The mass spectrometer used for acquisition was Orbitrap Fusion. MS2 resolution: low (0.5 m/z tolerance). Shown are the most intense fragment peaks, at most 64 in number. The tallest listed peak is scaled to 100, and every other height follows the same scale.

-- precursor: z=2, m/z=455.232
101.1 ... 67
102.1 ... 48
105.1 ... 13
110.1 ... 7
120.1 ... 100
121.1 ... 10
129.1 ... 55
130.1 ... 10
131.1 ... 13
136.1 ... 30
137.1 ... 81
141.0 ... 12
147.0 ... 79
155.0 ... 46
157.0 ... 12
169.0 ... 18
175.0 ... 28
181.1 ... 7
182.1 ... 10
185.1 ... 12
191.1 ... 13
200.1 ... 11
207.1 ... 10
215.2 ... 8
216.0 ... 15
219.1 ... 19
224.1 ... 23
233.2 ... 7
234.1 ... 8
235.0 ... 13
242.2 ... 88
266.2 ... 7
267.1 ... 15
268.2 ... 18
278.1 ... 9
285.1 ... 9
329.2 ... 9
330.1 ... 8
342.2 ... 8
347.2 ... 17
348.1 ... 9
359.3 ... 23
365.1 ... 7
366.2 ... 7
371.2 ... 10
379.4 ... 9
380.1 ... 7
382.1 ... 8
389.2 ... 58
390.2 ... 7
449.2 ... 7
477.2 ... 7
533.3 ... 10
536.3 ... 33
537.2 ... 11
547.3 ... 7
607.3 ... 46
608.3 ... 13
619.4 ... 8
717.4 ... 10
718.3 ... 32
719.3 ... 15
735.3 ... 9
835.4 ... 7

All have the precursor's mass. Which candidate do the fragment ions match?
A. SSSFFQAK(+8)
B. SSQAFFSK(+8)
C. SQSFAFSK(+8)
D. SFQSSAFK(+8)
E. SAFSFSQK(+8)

SSQAFFSK(+8) (B).

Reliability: near certain, 99%
Assigned peaks: 155.0: y1 +K(+8) | 242.2: y2 +S | 389.2: y3 +F | 536.3: y4 +F | 607.3: y5 +A | 735.3: y6 +Q | 175.0: b2 +SS | 137.1: y1-H2O | 224.1: y2-H2O | 371.2: y3-H2O | 157.0: b2-H2O | 285.1: b3-H2O | 147.0: a2 | 120.1: imm. F | 390.2: y3 iso1 | 537.2: y4 iso1 | 608.3: y5 iso1